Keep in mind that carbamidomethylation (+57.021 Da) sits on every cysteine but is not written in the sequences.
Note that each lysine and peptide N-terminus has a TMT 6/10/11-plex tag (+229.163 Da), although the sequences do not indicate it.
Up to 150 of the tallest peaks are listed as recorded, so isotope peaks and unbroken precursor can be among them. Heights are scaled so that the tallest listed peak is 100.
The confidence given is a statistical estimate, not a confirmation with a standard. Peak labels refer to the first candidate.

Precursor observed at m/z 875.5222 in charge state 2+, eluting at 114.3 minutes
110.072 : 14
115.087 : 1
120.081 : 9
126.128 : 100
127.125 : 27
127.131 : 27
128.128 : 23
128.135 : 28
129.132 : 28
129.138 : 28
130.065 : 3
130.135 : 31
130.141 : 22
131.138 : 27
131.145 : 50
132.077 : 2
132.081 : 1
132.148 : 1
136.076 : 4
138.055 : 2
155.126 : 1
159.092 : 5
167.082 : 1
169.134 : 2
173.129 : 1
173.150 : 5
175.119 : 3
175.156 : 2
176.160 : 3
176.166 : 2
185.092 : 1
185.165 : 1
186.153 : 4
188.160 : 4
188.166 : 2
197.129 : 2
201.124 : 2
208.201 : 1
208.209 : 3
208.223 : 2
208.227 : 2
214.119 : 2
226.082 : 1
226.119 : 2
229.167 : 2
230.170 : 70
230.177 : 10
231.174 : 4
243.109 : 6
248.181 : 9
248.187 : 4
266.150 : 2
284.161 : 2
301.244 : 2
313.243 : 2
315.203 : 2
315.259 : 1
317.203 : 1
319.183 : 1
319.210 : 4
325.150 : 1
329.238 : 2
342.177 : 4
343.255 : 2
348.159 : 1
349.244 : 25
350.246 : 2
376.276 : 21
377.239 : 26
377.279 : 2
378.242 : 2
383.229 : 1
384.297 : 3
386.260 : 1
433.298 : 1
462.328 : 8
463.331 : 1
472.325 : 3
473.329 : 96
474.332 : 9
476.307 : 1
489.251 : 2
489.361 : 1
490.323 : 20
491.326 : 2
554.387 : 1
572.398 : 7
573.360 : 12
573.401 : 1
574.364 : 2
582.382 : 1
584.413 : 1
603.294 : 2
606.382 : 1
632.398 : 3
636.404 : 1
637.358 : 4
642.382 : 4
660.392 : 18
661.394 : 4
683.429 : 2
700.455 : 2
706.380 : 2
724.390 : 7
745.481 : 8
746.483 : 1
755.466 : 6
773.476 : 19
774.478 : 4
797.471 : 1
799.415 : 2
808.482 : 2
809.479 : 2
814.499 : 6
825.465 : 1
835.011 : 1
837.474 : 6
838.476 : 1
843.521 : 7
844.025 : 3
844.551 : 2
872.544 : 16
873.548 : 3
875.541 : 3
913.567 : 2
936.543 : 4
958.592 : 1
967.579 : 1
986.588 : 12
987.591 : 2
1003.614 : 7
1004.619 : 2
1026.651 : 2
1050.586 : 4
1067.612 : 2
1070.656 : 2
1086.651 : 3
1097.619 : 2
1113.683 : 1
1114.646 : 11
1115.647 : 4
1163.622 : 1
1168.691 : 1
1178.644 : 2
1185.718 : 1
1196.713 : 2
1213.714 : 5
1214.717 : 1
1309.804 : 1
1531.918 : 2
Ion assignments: y1 376.276, y2 473.329, y3 572.398, y4 700.455, y5 814.499, y6 913.567, y7 1026.651, y8 1113.683, b1 377.239, b2 490.323, b3 637.358, b4 724.390, b5 837.474, b6 936.543, b7 1050.586, b8 1178.644, y3-18 554.387, y4-17 683.429, y5-17 797.471, y9-64 1196.713, y10-64 1309.804, b3-64 573.360, b4-64 660.392, b4-18 706.380, b5-64 773.476, b6-64 872.544, b7-64 986.588, b8-64 1114.646, b9-64 1213.714, a1 349.244, a2 462.328, a5 809.479, precursor-64^2 843.521, VP-28 internal 169.134, SL-28 internal 173.129, VP internal 197.129, SL internal 201.124, VN internal 214.119, NQ internal 243.109, VNQ internal 342.177, LM(+15.99)S internal 348.159, F immonium 120.081, cleaved tag 230.170, tag reporter 126.128, tag reporter 127.125, tag reporter 127.131, tag reporter 128.128, tag reporter 128.135, tag reporter 129.132, tag reporter 129.138, tag reporter 130.135, tag reporter 130.141, tag reporter 131.138, tag reporter 131.145, tag reporter+i 132.148, cleaved tag+i 231.174, a1+i 350.246, y1+i 377.279, b1+i 378.242, a2+i 463.331, y2+i 474.332, b2+i 491.326, y3+i 573.401, b3-64+i 574.364, b4-64+i 661.394, b5-64+i 774.478, b5+i 838.476, precursor-64^2+i 844.025, b6-64+i 873.548, b7-64+i 987.591, b8-64+i 1115.647, b9-64+i 1214.717
Best match: FLM(+15.99)SLVNQVPK - 0.99
Mods: oxidation on M3
Share of listed intensity explained: 82%
Bonds covered: 10 of 10
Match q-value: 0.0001
From protein: Eukaryotic translation initiation factor 3 subunit F (EIF3F, O00303)
Position in protein: 307-317
Protein's organism: Homo sapiens
Neutral mass: 1749.030 Da
Order not fixed by the main ion series: none

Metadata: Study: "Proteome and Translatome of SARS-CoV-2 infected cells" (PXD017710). Sample species: Homo sapiens. Experimental condition: run type: fraction series; material: cells; fraction: 8. The digestion used trypsin. Spectra were recorded on Q Exactive HF using HCD fragmentation.